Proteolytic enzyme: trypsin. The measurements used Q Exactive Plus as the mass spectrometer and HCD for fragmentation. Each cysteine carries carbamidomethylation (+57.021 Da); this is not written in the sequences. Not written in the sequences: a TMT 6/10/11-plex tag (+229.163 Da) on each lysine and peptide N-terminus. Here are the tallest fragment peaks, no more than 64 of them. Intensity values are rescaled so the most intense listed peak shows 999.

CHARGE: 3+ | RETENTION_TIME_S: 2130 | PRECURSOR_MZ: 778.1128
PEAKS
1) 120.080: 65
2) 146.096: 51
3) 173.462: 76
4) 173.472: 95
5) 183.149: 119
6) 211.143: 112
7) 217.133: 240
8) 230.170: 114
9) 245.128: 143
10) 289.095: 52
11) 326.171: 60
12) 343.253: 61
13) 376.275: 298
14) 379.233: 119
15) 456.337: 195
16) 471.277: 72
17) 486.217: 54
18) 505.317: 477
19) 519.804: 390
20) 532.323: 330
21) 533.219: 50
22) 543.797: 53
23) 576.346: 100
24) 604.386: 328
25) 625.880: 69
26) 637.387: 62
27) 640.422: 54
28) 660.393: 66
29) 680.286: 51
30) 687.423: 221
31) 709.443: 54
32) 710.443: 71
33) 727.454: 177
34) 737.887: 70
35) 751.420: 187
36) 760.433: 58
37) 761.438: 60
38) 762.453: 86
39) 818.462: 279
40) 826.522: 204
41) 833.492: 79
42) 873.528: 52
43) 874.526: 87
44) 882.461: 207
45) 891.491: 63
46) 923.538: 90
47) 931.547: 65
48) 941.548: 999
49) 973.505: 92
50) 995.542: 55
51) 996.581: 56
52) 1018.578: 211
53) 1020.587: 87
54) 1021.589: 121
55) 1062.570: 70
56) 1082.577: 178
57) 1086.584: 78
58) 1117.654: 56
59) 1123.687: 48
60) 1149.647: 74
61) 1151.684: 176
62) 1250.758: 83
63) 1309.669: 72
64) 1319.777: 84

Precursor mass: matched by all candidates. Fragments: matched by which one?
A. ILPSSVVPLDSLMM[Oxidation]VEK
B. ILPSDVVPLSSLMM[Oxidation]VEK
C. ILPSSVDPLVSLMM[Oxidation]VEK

C fits best.

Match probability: 0.98
Ions assigned: 376.275 (y1), 505.317 (y2), 604.386 (y3), 751.420 (y4), 882.461 (y5), 995.542 (y6), 1082.577 (y7), 343.253 (b1), 456.337 (b2), 640.422 (b4), 727.454 (b5), 826.522 (b6), 941.548 (b7), 1151.684 (b9), 1250.758 (b10), 687.423 (y4-CH4SO), 818.462 (y5-CH4SO), 931.547 (y6-CH4SO), 1018.578 (y7-CH4SO), 1117.654 (y8-CH4SO), 709.443 (b5-H2O), 923.538 (b7-H2O), 1020.587 (b8-H2O), 1319.777 (b11-H2O), 1123.687 (a9), 183.149 (internal LP-CO), 211.143 (internal LP), 326.171 (internal DPL), 486.217 (internal PSSVD), 230.170 (tag ion)